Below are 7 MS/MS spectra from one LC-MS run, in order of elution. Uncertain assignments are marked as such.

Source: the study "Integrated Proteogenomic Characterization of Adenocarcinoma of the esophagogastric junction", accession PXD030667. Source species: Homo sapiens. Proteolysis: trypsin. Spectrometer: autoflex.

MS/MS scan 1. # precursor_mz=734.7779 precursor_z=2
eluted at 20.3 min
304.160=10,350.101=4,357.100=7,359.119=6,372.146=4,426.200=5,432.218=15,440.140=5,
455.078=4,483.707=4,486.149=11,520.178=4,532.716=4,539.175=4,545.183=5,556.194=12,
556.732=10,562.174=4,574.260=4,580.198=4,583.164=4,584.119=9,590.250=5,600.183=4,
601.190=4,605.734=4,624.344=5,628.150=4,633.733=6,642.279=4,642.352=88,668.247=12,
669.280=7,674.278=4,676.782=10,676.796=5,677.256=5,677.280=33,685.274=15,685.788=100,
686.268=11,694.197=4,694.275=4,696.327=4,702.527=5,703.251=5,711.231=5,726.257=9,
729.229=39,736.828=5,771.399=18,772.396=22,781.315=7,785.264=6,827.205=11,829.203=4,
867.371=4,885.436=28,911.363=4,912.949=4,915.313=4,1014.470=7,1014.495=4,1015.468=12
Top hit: DS[Phospho]GDENEPIQER, very strong, 99%
Molecular formula: C54H86N17O29P
Fragment assignments:
304.160=10 "y2+",350.101=4 "?",357.100=7 "b4-H3PO4+",359.119=6 "internal DEN",372.146=4 "?",426.200=5 "?",432.218=15 "y3+",440.140=5 "?",
455.078=4 "b4+",483.707=4 "?",486.149=11 "b5-H3PO4+",520.178=4 "?",532.716=4 "?",539.175=4 "?",545.183=5 "?",556.194=12 "?",
556.732=10 "?",562.174=4 "?",574.260=4 "?",580.198=4 "?",583.164=4 "?",584.119=9 "b5+",590.250=5 "?",600.183=4 "b6-H3PO4+",
601.190=4 "?",605.734=4 "?",624.344=5 "y5-H2O+",628.150=4 "?",633.733=6 "?",642.279=4 "?",642.352=88 "y5+",668.247=12 "?",
669.280=7 "?",674.278=4 "?",676.782=10 "?",676.796=5 "?",677.256=5 "y11++",677.280=33 "?",685.274=15 "?",685.788=100 "p-H3PO4++",
686.268=11 "?",694.197=4 "?",694.275=4 "?",696.327=4 "?",702.527=5 "?",703.251=5 "?",711.231=5 "?",726.257=9 "p-NH3++",
729.229=39 "b7-H3PO4+",736.828=5 "?",771.399=18 "y6+",772.396=22 "?",781.315=7 "?",785.264=6 "?",827.205=11 "b7+",829.203=4 "?",
867.371=4 "?",885.436=28 "y7+",911.363=4 "?",912.949=4 "?",915.313=4 "?",1014.470=7 "y8+",1014.495=4 "?",1015.468=12 "?"

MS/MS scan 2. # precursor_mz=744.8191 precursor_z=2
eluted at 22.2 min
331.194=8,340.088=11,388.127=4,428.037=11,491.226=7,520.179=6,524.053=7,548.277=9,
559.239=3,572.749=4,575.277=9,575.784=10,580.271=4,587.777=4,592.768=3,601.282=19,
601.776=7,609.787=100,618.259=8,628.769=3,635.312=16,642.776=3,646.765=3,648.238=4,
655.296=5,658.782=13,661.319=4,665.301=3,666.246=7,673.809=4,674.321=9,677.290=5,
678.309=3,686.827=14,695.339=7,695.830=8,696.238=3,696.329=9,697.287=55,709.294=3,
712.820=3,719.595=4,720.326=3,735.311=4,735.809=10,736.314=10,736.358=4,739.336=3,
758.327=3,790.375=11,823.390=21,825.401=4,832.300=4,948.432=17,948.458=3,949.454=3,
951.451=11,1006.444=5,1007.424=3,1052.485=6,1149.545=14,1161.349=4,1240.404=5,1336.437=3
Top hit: ATS[Phospho]PTQSTSSWQK, very strong, 99%
Molecular formula: C59H94N17O26P
Fragment assignments:
331.194=8 "?",340.088=11 "b3+",388.127=4 "?",428.037=11 "?",491.226=7 "?",520.179=6 "b5-H2O+",524.053=7 "?",548.277=9 "y4+",
559.239=3 "?",572.749=4 "?",575.277=9 "y10++",575.784=10 "?",580.271=4 "?",587.777=4 "?",592.768=3 "?",601.282=19 "?",
601.776=7 "?",609.787=100 "y11-H3PO4++",618.259=8 "?",628.769=3 "?",635.312=16 "y5+",642.776=3 "?",646.765=3 "?",648.238=4 "b6-H2O+",
655.296=5 "b7-H3PO4+",658.782=13 "y11++",661.319=4 "?",665.301=3 "?",666.246=7 "b6+",673.809=4 "?",674.321=9 "?",677.290=5 "?",
678.309=3 "?",686.827=14 "?",695.339=7 "?",695.830=8 "p-H3PO4++",696.238=3 "?",696.329=9 "p-H3PO4++ 13C",697.287=55 "?",709.294=3 "y12++",
712.820=3 "?",719.595=4 "?",720.326=3 "?",735.311=4 "?",735.809=10 "p-H2O++",736.314=10 "p-H2O++ 13C",736.358=4 "y6+",739.336=3 "?",
758.327=3 "?",790.375=11 "?",823.390=21 "y7+",825.401=4 "?",832.300=4 "?",948.432=17 "?",948.458=3 "?",949.454=3 "?",
951.451=11 "y8+",1006.444=5 "?",1007.424=3 "?",1052.485=6 "y9+",1149.545=14 "y10+",1161.349=4 "?",1240.404=5 "?",1336.437=3 "?"

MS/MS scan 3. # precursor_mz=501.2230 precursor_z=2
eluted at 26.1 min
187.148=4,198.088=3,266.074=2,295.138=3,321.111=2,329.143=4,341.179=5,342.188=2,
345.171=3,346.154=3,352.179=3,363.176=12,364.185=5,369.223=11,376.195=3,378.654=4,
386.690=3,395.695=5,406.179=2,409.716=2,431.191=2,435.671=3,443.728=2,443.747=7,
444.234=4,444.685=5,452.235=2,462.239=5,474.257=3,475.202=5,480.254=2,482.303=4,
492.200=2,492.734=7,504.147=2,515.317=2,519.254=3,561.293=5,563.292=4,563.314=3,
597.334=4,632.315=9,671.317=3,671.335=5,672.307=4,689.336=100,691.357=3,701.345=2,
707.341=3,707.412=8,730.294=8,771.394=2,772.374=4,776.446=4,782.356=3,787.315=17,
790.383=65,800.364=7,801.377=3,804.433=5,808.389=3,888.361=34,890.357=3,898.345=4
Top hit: LTGS[Phospho]TVGMR, very strong, 98%
Molecular formula: C37H69N12O16PS
Fragment assignments:
187.148=4 "?",198.088=3 "?",266.074=2 "?",295.138=3 "?",321.111=2 "?",329.143=4 "?",341.179=5 "b4-H3PO4+",342.188=2 "?",
345.171=3 "y7-H3PO4++",346.154=3 "y3-NH3+",352.179=3 "?",363.176=12 "y3+",364.185=5 "?",369.223=11 "?",376.195=3 "?",378.654=4 "?",
386.690=3 "?",395.695=5 "y8-H3PO4++",406.179=2 "?",409.716=2 "?",431.191=2 "?",435.671=3 "?",443.728=2 "?",443.747=7 "?",
444.234=4 "y4-H2O+",444.685=5 "y8++",452.235=2 "p-H3PO4++",462.239=5 "?",474.257=3 "?",475.202=5 "?",480.254=2 "?",482.303=4 "?",
492.200=2 "?",492.734=7 "?",504.147=2 "?",515.317=2 "?",519.254=3 "?",561.293=5 "?",563.292=4 "y5+",563.314=3 "?",
597.334=4 "?",632.315=9 "y6-H3PO4+",671.317=3 "?",671.335=5 "?",672.307=4 "?",689.336=100 "y7-H3PO4+",691.357=3 "?",701.345=2 "?",
707.341=3 "?",707.412=8 "?",730.294=8 "y6+",771.394=2 "?",772.374=4 "?",776.446=4 "?",782.356=3 "?",787.315=17 "y7+",
790.383=65 "y8-H3PO4+",800.364=7 "?",801.377=3 "?",804.433=5 "?",808.389=3 "?",888.361=34 "y8+",890.357=3 "?",898.345=4 "?"

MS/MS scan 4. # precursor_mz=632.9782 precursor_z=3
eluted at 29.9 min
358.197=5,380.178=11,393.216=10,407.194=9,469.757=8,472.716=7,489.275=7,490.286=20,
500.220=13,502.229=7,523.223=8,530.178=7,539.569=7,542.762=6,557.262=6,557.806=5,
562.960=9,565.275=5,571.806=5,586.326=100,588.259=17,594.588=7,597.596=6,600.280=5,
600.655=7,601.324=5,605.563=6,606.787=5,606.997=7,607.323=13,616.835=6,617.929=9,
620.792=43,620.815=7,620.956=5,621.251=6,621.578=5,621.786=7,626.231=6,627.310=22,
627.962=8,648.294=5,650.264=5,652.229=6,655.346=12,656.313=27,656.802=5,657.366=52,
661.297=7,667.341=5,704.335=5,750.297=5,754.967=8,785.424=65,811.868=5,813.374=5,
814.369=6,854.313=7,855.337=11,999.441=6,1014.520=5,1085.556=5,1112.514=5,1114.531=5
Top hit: HRLT[Phospho]PQEGLQAPGGSLR, strong, 90%
Molecular formula: C77H130N27O27P
Fragment assignments:
358.197=5 "b6-H3PO4++",380.178=11 "?",393.216=10 "y8++",407.194=9 "b6++",469.757=8 "y10-NH3++",472.716=7 "?",489.275=7 "y5+",490.286=20 "b4-H3PO4+",
500.220=13 "b8++",502.229=7 "?",523.223=8 "?",530.178=7 "?",539.569=7 "?",542.762=6 "?",557.262=6 "?",557.806=5 "?",
562.960=9 "?",565.275=5 "?",571.806=5 "b10-H3PO4++",586.326=100 "y6+",588.259=17 "b4+",594.588=7 "?",597.596=6 "?",600.280=5 "?",
600.655=7 "?",601.324=5 "?",605.563=6 "?",606.787=5 "?",606.997=7 "?",607.323=13 "b11-H3PO4++",616.835=6 "?",617.929=9 "?",
620.792=43 "b10++",620.815=7 "?",620.956=5 "?",621.251=6 "?",621.578=5 "?",621.786=7 "?",626.231=6 "?",627.310=22 "p-NH3+++",
627.962=8 "?",648.294=5 "?",650.264=5 "?",652.229=6 "?",655.346=12 "y13++",656.313=27 "b11++",656.802=5 "?",657.366=52 "y7+",
661.297=7 "?",667.341=5 "?",704.335=5 "?",750.297=5 "?",754.967=8 "?",785.424=65 "y8+",811.868=5 "?",813.374=5 "b6+",
814.369=6 "?",854.313=7 "?",855.337=11 "?",999.441=6 "b8+",1014.520=5 "?",1085.556=5 "?",1112.514=5 "b9+",1114.531=5 "?"

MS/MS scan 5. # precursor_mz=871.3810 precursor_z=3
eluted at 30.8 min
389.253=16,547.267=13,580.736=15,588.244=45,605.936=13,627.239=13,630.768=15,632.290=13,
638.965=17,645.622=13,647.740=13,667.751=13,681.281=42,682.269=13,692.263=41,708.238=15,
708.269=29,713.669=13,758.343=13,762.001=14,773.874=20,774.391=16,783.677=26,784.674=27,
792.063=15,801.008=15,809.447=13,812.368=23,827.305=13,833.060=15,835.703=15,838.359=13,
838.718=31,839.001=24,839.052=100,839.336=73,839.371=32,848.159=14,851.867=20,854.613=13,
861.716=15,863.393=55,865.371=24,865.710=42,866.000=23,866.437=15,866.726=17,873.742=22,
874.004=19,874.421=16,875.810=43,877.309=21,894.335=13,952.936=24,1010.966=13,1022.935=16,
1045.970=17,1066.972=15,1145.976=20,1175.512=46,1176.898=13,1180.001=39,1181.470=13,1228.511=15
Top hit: RPST[Phospho]ADGEGDERPFTQAGLGADER, weak, 50% / RPS[Phospho]TADGEGDERPFTQAGLGADER, weak, 40%
Fragment assignments, taking the likeliest candidate:
389.253=16 "?",547.267=13 "?",580.736=15 "?",588.244=45 "?",605.936=13 "?",627.239=13 "?",630.768=15 "?",632.290=13 "?",
638.965=17 "?",645.622=13 "?",647.740=13 "?",667.751=13 "b12-NH3++",681.281=42 "?",682.269=13 "?",692.263=41 "?",708.238=15 "?",
708.269=29 "b6+",713.669=13 "?",758.343=13 "?",762.001=14 "?",773.874=20 "y14++",774.391=16 "?",783.677=26 "?",784.674=27 "?",
792.063=15 "?",801.008=15 "?",809.447=13 "?",812.368=23 "?",827.305=13 "?",833.060=15 "?",835.703=15 "?",838.359=13 "?",
838.718=31 "p-H3PO4+++",839.001=24 "?",839.052=100 "?",839.336=73 "?",839.371=32 "?",848.159=14 "?",851.867=20 "?",854.613=13 "?",
861.716=15 "?",863.393=55 "?",865.371=24 "p-H2O+++",865.710=42 "p-NH3+++",866.000=23 "?",866.437=15 "?",866.726=17 "?",873.742=22 "?",
874.004=19 "?",874.421=16 "?",875.810=43 "?",877.309=21 "b8-NH3+",894.335=13 "b8+",952.936=24 "y18++",1010.966=13 "?",1022.935=16 "?",
1045.970=17 "y20++",1066.972=15 "?",1145.976=20 "b22-H2O++",1175.512=46 "?",1176.898=13 "?",1180.001=39 "y22++",1181.470=13 "?",1228.511=15 "y23++"

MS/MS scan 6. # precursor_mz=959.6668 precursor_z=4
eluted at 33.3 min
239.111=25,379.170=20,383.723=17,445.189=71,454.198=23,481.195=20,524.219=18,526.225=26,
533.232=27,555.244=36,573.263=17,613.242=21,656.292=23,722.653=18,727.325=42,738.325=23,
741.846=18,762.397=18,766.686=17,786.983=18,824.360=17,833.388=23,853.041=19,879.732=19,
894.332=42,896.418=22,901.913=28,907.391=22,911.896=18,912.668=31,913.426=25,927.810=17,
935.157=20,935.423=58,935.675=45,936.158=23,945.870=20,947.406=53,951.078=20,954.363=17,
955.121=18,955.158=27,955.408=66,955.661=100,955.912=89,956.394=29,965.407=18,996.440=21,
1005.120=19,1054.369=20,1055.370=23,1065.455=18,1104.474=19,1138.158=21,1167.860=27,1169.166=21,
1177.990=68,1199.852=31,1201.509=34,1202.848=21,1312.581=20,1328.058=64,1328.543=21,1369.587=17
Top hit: HTGETPNSTASVEGLPNHVHQMTADAVC[Carbamidomethyl]S[Phospho]PSHGDSK, moderate, 70% / HTGETPNSTASVEGLPNHVHQMTADAVC[Carbamidomethyl]SPSHGDS[Phospho]K, very weak, 15% / HTGETPNSTASVEGLPNHVHQMTADAVC[Carbamidomethyl]SPS[Phospho]HGDSK, very weak, 5%
Fragment assignments, taking the likeliest candidate:
239.111=25 "b2+",379.170=20 "internal PSHG",383.723=17 "?",445.189=71 "?",454.198=23 "b9-H2O++",481.195=20 "?",524.219=18 "?",526.225=26 "b5+",
533.232=27 "b11-H2O++",555.244=36 "?",573.263=17 "?",613.242=21 "?",656.292=23 "b13++",722.653=18 "?",727.325=42 "y7+",738.325=23 "?",
741.846=18 "?",762.397=18 "?",766.686=17 "?",786.983=18 "?",824.360=17 "b8+",833.388=23 "?",853.041=19 "?",879.732=19 "?",
894.332=42 "y8+",896.418=22 "?",901.913=28 "?",907.391=22 "b9-H2O+",911.896=18 "?",912.668=31 "?",913.426=25 "?",927.810=17 "?",
935.157=20 "p-H3PO4++++",935.423=58 "?",935.675=45 "?",936.158=23 "?",945.870=20 "y17-NH3++",947.406=53 "y26+++",951.078=20 "?",954.363=17 "y17++",
955.121=18 "?",955.158=27 "p-H2O++++",955.408=66 "p-NH3++++",955.661=100 "p-NH3++++ 13C",955.912=89 "p-NH3++++ 13C2",956.394=29 "y9-H3PO4+",965.407=18 "?",996.440=21 "b10+",
1005.120=19 "?",1054.369=20 "y9+",1055.370=23 "y9+ 13C",1065.455=18 "b11-H2O+",1104.474=19 "?",1138.158=21 "?",1167.860=27 "?",1169.166=21 "?",
1177.990=68 "y21++",1199.852=31 "y34+++",1201.509=34 "b34+++",1202.848=21 "?",1312.581=20 "y13-H3PO4+",1328.058=64 "?",1328.543=21 "?",1369.587=17 "?"

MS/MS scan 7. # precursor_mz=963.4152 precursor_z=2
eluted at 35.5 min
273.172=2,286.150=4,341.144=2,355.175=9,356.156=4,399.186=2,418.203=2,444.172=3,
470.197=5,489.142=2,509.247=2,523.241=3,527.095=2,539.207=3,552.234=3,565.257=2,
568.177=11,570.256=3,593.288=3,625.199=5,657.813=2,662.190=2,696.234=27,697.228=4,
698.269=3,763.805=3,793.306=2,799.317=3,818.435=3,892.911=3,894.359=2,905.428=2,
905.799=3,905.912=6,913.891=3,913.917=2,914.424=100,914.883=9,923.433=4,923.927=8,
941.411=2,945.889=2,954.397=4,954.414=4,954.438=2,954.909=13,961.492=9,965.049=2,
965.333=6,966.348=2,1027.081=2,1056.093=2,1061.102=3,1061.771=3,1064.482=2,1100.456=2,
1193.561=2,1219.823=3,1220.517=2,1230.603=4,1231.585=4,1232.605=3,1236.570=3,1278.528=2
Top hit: RES[Phospho]DGAPGDLTSLENER, strong, 90%
Molecular formula: C73H121N24O35P
Fragment assignments:
273.172=2 "?",286.150=4 "b2+",341.144=2 "internal DGAP",355.175=9 "b3-H3PO4+",356.156=4 "?",399.186=2 "?",418.203=2 "y3+",444.172=3 "?",
470.197=5 "b4-H3PO4+",489.142=2 "?",509.247=2 "?",523.241=3 "?",527.095=2 "?",539.207=3 "?",552.234=3 "?",565.257=2 "?",
568.177=11 "b4+",570.256=3 "?",593.288=3 "?",625.199=5 "b5+",657.813=2 "?",662.190=2 "?",696.234=27 "b6+",697.228=4 "?",
698.269=3 "?",763.805=3 "?",793.306=2 "?",799.317=3 "?",818.435=3 "?",892.911=3 "?",894.359=2 "?",905.428=2 "?",
905.799=3 "?",905.912=6 "?",913.891=3 "?",913.917=2 "?",914.424=100 "p-H3PO4++",914.883=9 "?",923.433=4 "?",923.927=8 "?",
941.411=2 "?",945.889=2 "?",954.397=4 "?",954.414=4 "p-H2O++",954.438=2 "?",954.909=13 "p-NH3++",961.492=9 "y8+",965.049=2 "?",
965.333=6 "b9+",966.348=2 "?",1027.081=2 "?",1056.093=2 "?",1061.102=3 "?",1061.771=3 "?",1064.482=2 "?",1100.456=2 "?",
1193.561=2 "?",1219.823=3 "?",1220.517=2 "?",1230.603=4 "y11+",1231.585=4 "?",1232.605=3 "?",1236.570=3 "?",1278.528=2 "?"